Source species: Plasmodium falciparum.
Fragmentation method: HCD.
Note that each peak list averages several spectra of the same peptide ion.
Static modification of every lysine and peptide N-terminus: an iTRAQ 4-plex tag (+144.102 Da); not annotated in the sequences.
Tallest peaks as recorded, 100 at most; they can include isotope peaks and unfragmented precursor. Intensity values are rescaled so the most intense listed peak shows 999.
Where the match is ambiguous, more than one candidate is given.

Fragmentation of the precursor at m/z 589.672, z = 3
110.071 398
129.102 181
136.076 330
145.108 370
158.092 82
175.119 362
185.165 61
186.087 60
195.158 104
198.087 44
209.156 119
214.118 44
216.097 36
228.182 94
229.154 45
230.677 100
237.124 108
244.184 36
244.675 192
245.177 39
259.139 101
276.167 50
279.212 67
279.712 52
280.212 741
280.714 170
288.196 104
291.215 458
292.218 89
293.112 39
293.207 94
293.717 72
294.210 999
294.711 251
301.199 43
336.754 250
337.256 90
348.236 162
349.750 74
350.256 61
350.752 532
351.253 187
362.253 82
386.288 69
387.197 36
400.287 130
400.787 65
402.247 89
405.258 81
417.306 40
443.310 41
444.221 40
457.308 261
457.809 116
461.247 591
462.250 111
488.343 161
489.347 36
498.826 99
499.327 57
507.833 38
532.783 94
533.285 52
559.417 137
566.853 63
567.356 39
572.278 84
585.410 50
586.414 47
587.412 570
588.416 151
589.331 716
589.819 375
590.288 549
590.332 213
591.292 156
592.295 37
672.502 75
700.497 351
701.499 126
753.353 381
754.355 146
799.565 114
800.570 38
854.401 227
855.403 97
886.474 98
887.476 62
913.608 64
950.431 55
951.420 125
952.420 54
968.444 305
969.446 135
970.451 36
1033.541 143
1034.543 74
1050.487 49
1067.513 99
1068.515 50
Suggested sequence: KAVIVNTYEGQTR (high)
Formula: C72[13C]6H131N21[15N]2O23 | Calculated mass: 1765.9930 Da | Backbone bonds with an ion: 10 of 12 | Order not shown by the fragments: Y8-E9, G10-Q11
Marked peaks: 136.076 is imm(Y); 145.108 is intact tag; 158.092 is y1-NH3; 175.119 is y1; 186.087 is int. GQ; 198.087 is int. NT-H2O; 209.156 is b1²⁺; 214.118 is int. VN; 216.097 is int. NT; 244.675 is b2²⁺; 245.177 is b2²⁺ iso1; 259.139 is y2-NH3; 276.167 is y2; 293.112 is int. YE; 294.210 is b3²⁺; 294.711 is b3²⁺ iso1; 350.752 is b4²⁺; 351.253 is b4²⁺ iso1; 387.197 is y3-NH3; 400.287 is b5²⁺; 400.787 is b5²⁺ iso1; 417.306 is b1; 444.221 is y4-NH3; 457.308 is b6²⁺; 457.809 is b6²⁺ iso1; 461.247 is y4; 462.250 is y4 iso1; 488.343 is b2; 489.347 is b2 iso1; 498.826 is b7-H2O²⁺; 499.327 is b7-H2O²⁺ iso1; 507.833 is b7²⁺; 559.417 is a3; 572.278 is y5-H2O; 587.412 is b3; 588.416 is b3 iso1; 672.502 is a4; 700.497 is b4; 701.499 is b4 iso1; 753.353 is y6; 754.355 is y6 iso1; 799.565 is b5; 800.570 is b5 iso1; 854.401 is y7; 855.403 is y7 iso1; 913.608 is b6; 950.431 is y8-H2O; 951.420 is y8-NH3; 952.420 is y8-NH3 iso1; 968.444 is y8; 969.446 is y8 iso1; 970.451 is y8 iso2; 1050.487 is y9-NH3; 1067.513 is y9; 1068.515 is y9 iso1